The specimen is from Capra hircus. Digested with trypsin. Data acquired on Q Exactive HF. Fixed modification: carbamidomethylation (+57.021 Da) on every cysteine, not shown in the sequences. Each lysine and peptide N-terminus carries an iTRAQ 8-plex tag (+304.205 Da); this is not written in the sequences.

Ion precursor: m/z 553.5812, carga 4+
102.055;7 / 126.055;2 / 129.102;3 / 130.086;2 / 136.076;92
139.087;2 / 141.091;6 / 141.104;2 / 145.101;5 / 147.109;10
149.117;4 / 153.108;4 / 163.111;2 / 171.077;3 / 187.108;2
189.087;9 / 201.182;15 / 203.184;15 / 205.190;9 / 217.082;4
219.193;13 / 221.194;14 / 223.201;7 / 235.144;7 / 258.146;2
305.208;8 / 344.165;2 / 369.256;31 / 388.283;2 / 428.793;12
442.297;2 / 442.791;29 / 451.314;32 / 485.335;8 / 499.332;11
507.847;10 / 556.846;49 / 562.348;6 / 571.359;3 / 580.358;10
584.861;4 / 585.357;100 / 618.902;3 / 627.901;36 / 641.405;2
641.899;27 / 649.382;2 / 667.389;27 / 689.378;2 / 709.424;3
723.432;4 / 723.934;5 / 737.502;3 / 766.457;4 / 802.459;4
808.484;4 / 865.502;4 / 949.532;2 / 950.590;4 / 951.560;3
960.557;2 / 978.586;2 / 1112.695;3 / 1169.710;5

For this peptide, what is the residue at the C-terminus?
The residue is lysine (K).

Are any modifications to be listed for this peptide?
No, none to report.

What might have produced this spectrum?
KFLDGIYVSEK
Confidence: 0.99

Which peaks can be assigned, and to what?
451.314 -> y1 | 580.358 -> y2 | 667.389 -> y3 | 766.457 -> y4 | 737.502 -> b1 | 369.256 -> b1++ | 442.791 -> b2++ | 499.332 -> b3++ | 1112.695 -> b4 | 556.846 -> b4++ | 1169.710 -> b5 | 585.357 -> b5++ | 641.899 -> b6++ | 723.432 -> b7++ | 562.348 -> y2-H2O | 649.382 -> y3-H2O | 187.108 -> int(VS) | 189.087 -> int(SE-CO) | 217.082 -> int(SE) | 102.055 -> immonium E | 136.076 -> immonium Y | 723.934 -> b7++ isotope

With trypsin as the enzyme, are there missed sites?
1: after K1.

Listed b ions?
b1, b2, b3, b4, b5, b6 and b7.

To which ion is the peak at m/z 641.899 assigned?
Assignment for m/z 641.899: b6++, i.e. the first 6 residues (KFLDGI), charge 2+.

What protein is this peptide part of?
Large ribosomal subunit protein uL6 (LOC102170193, A0A452DYR8), residues 174 to 184; the same sequence is also encoded elsewhere (other genes: 4).